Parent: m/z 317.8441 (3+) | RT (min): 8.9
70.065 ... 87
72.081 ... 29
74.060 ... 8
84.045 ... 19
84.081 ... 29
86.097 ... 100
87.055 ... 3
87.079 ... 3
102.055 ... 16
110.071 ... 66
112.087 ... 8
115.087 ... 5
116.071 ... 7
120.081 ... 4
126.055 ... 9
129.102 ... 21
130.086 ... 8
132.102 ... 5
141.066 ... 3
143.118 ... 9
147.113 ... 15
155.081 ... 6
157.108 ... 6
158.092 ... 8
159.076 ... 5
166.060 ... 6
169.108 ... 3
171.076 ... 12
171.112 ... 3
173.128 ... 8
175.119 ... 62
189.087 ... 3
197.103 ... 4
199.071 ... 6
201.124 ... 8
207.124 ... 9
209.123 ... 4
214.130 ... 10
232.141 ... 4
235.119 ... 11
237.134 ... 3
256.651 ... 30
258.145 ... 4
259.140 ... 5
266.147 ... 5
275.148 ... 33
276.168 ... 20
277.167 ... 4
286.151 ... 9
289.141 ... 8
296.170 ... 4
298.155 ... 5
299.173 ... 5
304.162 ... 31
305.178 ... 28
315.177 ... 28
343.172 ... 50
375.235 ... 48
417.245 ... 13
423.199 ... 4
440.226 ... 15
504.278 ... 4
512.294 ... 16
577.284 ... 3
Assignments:
* 70.065 = imm(P)
* 72.081 = imm(V)
* 74.060 = imm(T)
* 84.045 = imm(E-H2O)
* 102.055 = imm(E)
* 110.071 = imm(H)
* 112.087 = imm(R-NH3)
* 157.108 = y(1)-H2O
* 158.092 = y(1)-NH3
* 173.128 = internal-VT-CO
* 175.119 = y(1)
* 197.103 = b(2)-NH3
* 201.124 = internal-VT
* 207.124 = internal-PH-CO
* 214.130 = b(2)
* 235.119 = internal-PH
* 237.134 = internal-HV
* 256.651 = y(4)++
* 259.140 = y(2)-NH3
* 276.168 = y(2)
* 296.170 = y(5)-H2O++
* 305.178 = y(5)++
* 315.177 = a(3)
* 343.172 = b(3)
* 375.235 = y(3)
* 423.199 = b(4)-NH3
* 440.226 = b(4)
* 512.294 = y(4)
* 577.284 = b(5)
Best match: RGEPHVTR
Confidence: secure
Modified residues: none
Molecular formula: C39H66N16O12
Calculated monoisotopic mass: 950.5046 Da
Intensity explained: 61%
Bond coverage: 6 of 7
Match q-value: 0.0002
Neutral mass: 950.510 Da

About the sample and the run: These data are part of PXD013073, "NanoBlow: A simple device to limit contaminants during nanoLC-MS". Species: Mus musculus. The sample: material: brain tryptic digest; dose: 500 ng peptide injected. Digestion protease: trypsin. Acquisition: HCD on Q Exactive.